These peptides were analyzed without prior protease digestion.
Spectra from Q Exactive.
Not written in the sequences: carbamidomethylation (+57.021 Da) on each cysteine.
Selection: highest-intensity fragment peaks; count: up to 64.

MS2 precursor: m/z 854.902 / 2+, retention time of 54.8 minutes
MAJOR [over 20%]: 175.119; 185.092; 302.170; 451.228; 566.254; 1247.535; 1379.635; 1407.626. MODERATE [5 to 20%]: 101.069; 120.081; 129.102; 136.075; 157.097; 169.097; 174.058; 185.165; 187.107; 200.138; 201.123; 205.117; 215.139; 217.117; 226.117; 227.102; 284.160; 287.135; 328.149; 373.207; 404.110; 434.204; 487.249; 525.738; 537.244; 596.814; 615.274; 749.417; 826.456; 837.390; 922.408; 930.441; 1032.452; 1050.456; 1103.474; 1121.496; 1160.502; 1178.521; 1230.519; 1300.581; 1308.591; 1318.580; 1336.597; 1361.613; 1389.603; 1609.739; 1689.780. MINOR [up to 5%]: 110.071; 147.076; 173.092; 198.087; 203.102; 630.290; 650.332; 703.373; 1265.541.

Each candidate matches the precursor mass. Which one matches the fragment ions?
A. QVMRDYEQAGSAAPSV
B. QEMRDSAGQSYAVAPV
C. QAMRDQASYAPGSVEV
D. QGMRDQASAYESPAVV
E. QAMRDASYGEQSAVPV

A = QVMRDYEQAGSAAPSV.

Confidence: 99%
Fragment matches: a1 101.069; Y immonium 136.075; int. PS-CO 157.097; int. AP 169.097; int. PS 185.092; y2-H2O 187.107; a2 200.138; y2 205.117; y3-H2O 284.160; int. AGSA 287.135; y3 302.170; y4 373.207; b8^2 525.738; b7 922.408; b8-H2O 1032.452; b8 1050.456; b9-H2O 1103.474; b9 1121.496; b10-H2O 1160.502; b10 1178.521; b11-H2O 1247.535; b11 1265.541; a12 1308.591; b12-H2O 1318.580; b12 1336.597; a13 1379.635; b13-H2O 1389.603; b13 1407.626